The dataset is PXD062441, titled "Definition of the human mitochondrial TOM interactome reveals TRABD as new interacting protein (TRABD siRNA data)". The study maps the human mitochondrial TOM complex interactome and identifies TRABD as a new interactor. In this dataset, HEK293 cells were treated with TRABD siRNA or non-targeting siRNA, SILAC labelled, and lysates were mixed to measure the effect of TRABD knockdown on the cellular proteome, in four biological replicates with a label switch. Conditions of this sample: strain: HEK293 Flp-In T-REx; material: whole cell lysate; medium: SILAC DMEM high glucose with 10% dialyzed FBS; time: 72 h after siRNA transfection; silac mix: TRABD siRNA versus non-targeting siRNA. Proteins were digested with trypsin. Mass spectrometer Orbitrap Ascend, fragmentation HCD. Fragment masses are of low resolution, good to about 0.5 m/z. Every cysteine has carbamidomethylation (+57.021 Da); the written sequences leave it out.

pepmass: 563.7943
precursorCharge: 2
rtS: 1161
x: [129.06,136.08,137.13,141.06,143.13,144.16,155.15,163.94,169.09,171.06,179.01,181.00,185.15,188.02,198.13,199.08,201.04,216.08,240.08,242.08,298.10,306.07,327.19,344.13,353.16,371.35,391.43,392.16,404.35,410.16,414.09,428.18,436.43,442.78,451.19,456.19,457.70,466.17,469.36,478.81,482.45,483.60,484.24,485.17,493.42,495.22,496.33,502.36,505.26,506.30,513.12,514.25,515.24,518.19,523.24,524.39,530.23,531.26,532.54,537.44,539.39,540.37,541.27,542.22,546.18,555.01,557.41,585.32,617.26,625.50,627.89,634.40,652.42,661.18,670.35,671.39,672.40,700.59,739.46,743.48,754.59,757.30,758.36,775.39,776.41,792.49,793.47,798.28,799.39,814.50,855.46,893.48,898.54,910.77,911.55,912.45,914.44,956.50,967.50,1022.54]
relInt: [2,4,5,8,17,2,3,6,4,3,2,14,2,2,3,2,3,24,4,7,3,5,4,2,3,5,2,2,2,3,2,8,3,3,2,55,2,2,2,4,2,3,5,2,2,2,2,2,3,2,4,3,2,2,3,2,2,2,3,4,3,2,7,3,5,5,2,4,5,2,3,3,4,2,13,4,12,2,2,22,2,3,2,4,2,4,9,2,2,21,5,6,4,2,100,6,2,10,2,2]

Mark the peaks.
155.15 -> y1 +K[Label:13C(6)15N(2)] | 484.24 -> y4 +LES | 585.32 -> y5 +T | 672.40 -> y6 +S | 743.48 -> y7 +A | 814.50 -> y8 +A | 911.55 -> y9 +P | 456.19 -> y9++ | 216.08 -> b2 +SQ | 137.13 -> y1-H2O | 893.48 -> y9-H2O | 1022.54 -> y10-NH3 | 198.13 -> b2-H2O | 739.46 -> b8-NH3 | 485.17 -> y4 13C | 912.45 -> y9 13C

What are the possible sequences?
SQPAASTLESK[Label:13C(6)15N(2)]
ID confidence: near certain, 99%

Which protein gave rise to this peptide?
Proliferation marker protein Ki-67 (MKI67, P46013), residues 3207 to 3217.